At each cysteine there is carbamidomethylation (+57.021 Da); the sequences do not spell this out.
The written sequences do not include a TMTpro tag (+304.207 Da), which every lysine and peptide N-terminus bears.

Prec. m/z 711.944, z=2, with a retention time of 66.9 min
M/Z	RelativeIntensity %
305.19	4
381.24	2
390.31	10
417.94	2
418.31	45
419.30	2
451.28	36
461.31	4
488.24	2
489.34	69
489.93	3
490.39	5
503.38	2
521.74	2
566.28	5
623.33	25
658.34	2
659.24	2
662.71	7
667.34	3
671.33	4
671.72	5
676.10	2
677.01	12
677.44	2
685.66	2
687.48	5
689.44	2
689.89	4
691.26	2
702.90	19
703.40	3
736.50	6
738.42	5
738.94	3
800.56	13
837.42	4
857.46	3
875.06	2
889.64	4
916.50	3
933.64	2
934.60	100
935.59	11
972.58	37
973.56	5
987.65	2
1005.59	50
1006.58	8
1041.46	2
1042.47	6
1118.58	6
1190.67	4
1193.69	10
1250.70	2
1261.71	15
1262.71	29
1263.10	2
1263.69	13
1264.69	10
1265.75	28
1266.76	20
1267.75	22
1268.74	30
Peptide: LAPTLGDK
Probability: 99%
Other candidates: none in contention
Mods: only the fixed ones
Chemical formula: C52[13C]14H113N11[15N]4O18
Monoisotopic mass: 1421.8739 Da
Share of listed intensity explained: 61%
Cleavages seen: 7 of 7
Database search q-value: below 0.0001
Taxon: Streptomyces formicae
Neutral mass: 1421.873 Da
Peak identities: a1 (390.31), b1 (418.31), b1 isotope (419.30), y1 (451.28), a2 (461.31), b2 (489.34), y2 (566.28), y3 (623.33), b4 (687.48), parent-H2O++ (702.90), y4 (736.50), b5 (800.56), y5 (837.42), b6 (857.46), y6-H2O (916.50), y6 (934.60), y6 isotope (935.59), b7 (972.58), b7 isotope (973.56), y7-H2O (987.65), y7 (1005.59), y7 isotope (1006.58)

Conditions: Organism of origin: Streptomyces formicae. The sample: material: whole-cell biomass; medium: SFM agar; time: 5 days growth. Enzyme used for proteolysis: trypsin. Mass spectrometer Orbitrap Eclipse, fragmentation CID. Fragment masses are of low resolution, good to about 0.5 m/z.